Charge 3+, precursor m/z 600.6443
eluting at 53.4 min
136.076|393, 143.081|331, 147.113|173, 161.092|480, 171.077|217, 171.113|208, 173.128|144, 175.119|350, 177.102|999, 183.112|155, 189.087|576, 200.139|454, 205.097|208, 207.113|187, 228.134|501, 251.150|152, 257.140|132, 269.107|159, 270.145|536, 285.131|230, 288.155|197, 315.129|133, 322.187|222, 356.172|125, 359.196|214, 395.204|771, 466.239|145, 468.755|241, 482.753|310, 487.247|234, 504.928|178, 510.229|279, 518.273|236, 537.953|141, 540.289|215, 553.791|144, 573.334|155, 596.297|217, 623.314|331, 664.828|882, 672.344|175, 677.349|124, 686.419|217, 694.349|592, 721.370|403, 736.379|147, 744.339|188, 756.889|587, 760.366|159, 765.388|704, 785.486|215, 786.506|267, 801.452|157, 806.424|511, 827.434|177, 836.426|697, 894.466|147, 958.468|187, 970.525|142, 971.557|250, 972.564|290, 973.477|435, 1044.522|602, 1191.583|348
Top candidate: STVALHFAHAAALDGYR [99%]
Chemical formula: C81H122N24O23
Monoisotopic mass: 1798.9115 Da
Precursor error: -0.2 ppm
Matched intensity: 65%
Cleavages seen: 14 of 16
From protein: Cobyrinic acid a,c-diamide synthase (Pden_2913, A1B653)
Residues: 122-138
Protein's organism: Paracoccus denitrificans
Precursor neutral mass: 1798.911 Da
Stretches of unproven order: S1-T2, G15-Y16
Ions assigned:
136.076|393 (imm(Y)), 143.081|331 (int. AA), 147.113|173 (unknown), 161.092|480 (a2), 171.077|217 (b2-H2O), 171.113|208 (int. VA), 173.128|144 (unknown), 175.119|350 (y1), 177.102|999 (unknown), 183.112|155 (unknown), 189.087|576 (b2), 200.139|454 (unknown), 205.097|208 (unknown), 207.113|187 (unknown), 228.134|501 (unknown), 251.150|152 (int. LH), 257.140|132 (unknown), 269.107|159 (unknown), 270.145|536 (b3-H2O), 285.131|230 (unknown), 288.155|197 (b3), 315.129|133 (unknown), 322.187|222 (int. ALH), 356.172|125 (int. HFA), 359.196|214 (b4), 395.204|771 (y3), 466.239|145 (unknown), 468.755|241 (unknown), 482.753|310 (b9++), 487.247|234 (y9++), 504.928|178 (y14+++), 510.229|279 (y4), 518.273|236 (b10++), 537.953|141 (y15+++), 540.289|215 (unknown), 553.791|144 (b11++), 573.334|155 (unknown), 596.297|217 (y11++), 623.314|331 (y5), 664.828|882 (y12++), 672.344|175 (unknown), 677.349|124 (unknown), 686.419|217 (unknown), 694.349|592 (y6), 721.370|403 (y13++), 736.379|147 (unknown), 744.339|188 (unknown), 756.889|587 (y14++), 760.366|159 (unknown), 765.388|704 (y7), 785.486|215 (unknown), 786.506|267 (unknown), 801.452|157 (unknown), 806.424|511 (y15++), 827.434|177 (b8), 836.426|697 (y8), 894.466|147 (unknown), 958.468|187 (unknown), 970.525|142 (unknown), 971.557|250 (unknown), 972.564|290 (unknown), 973.477|435 (y9), 1044.522|602 (y10), 1191.583|348 (y11)

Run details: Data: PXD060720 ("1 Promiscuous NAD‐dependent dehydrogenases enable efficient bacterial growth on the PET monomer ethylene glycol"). The sample comes from Paracoccus denitrificans SD1. Sample details: material: cells. The protease here was trypsin. Acquisition details: instrument Orbitrap Exploris 480, fragmentation HCD.